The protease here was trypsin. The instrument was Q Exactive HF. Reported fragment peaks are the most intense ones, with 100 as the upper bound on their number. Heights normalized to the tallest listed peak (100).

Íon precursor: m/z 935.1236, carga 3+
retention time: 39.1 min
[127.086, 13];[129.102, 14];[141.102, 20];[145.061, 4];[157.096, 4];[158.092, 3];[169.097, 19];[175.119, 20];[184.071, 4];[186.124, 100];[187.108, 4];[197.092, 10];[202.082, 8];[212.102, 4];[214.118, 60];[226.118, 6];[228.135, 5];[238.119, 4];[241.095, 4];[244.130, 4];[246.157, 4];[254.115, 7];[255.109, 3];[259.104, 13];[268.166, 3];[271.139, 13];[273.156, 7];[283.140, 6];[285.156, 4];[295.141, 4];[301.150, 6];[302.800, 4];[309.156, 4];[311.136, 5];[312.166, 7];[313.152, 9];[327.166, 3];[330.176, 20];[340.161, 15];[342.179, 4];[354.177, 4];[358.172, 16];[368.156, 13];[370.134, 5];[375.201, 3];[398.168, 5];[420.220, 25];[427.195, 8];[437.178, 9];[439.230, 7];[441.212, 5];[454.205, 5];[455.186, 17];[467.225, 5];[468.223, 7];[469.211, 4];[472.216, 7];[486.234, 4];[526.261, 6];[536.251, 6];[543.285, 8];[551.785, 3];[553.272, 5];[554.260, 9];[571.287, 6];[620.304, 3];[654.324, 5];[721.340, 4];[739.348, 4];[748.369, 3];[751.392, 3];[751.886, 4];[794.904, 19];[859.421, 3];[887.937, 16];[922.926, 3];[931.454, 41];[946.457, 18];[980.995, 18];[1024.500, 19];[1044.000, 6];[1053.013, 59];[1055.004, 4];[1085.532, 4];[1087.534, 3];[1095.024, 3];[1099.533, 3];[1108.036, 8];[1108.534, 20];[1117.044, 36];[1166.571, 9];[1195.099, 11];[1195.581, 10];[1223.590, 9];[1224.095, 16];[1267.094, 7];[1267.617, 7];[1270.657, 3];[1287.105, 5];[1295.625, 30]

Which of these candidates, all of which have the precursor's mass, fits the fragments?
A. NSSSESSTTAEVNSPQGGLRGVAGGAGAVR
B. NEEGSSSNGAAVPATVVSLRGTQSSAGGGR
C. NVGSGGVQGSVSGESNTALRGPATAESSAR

Answer: C
Totals of matched b and y ions: 2 for A, 1 for B and 26 for C.

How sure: 99%
Peak identities: int VG-CO 129.102; int PA-CO 141.102; int GS 145.061; int VG 157.096; y1-NH3 158.092; int PA 169.097; y1 175.119; int SN-H2O 184.071; a2 186.124; int SV 187.108; b2-NH3 197.092; int SN 202.082; b2 214.118; int GPA 226.118; int VQ 228.135; int VGS 244.130; y2 246.157; b3-NH3 254.115; int GSGG 259.104; b3 271.139; int GVQ 285.156; int VGSG 301.150; int GPAT 327.166; a4 330.176; b4-H2O 340.161; int GGVQ 342.179; b4 358.172; b5-NH3 398.168; y4 420.220; b6-H2O 454.205; b6-NH3 455.186; b6 472.216; a7 543.285; y11 2+ 551.785; b7-H2O 553.272; b7-NH3 554.260; b7 571.287; y6 620.304; y7 721.340; b9-NH3 739.348; y15 2+ 751.392; y16 2+ 794.904; y17 2+ 859.421; y18 2+ 887.937; y19-NH3 2+ 922.926; y19 2+ 931.454; y10 946.457; y20 2+ 980.995; y21 2+ 1024.500; y22-H2O 2+ 1044.000; y22 2+ 1053.013; y11-NH3 1085.532; y23-H2O 2+ 1108.036; y23-NH3 2+ 1108.534; y23 2+ 1117.044; y24 2+ 1166.571; y25 2+ 1195.099; y26 2+ 1223.590; y26 2+ M+1 1224.095; y27 2+ 1267.094; y28-NH3 2+ 1287.105; y28 2+ 1295.625